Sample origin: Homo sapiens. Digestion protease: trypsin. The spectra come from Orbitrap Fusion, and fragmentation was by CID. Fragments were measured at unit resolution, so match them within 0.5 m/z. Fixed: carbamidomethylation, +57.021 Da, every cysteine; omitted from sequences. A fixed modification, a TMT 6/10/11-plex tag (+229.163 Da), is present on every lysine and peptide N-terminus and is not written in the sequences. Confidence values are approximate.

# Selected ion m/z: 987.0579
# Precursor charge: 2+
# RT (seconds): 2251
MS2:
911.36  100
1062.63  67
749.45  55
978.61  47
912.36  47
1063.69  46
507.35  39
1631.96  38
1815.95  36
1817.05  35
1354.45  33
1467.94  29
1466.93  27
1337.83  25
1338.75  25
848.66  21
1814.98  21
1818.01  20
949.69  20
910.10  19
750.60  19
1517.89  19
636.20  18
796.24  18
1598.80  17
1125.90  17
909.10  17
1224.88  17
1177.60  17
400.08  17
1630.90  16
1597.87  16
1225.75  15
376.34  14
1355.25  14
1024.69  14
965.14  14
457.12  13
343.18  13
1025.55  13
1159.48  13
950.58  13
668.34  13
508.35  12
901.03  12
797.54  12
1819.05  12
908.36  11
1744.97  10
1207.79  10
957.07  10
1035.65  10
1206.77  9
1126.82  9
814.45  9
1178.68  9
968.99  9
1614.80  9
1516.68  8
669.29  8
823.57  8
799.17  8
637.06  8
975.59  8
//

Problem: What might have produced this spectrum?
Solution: LGGPNQDLTVLEMK
ID confidence: 0.99

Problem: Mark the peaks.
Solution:
ion	m/z
y1	376.34
y2	507.35
y3	636.20
y4	749.45
y5	848.66
y6	949.69
y7	1062.63
y8	1177.60
y11	1516.68
y13	1630.90
b1	343.18
b2	400.08
b3	457.12
b5	668.34
b6	796.24
b7	911.36
b8	1024.69
b10	1224.88
b11	1337.83
b12	1466.93
b13	1597.87
b10-18	1206.77
b10-17	1207.79
y2 iso1	508.35
y3 iso1	637.06
y4 iso1	750.60
b7 iso1	912.36
y6 iso1	950.58
y7 iso1	1063.69
y8 iso1	1178.68
b10 iso1	1225.75
b11 iso1	1338.75
b12 iso1	1467.94
b13 iso1	1598.80

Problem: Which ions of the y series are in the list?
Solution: y1, y2, y3, y4, y5, y6, y7, y8, y11 and y13.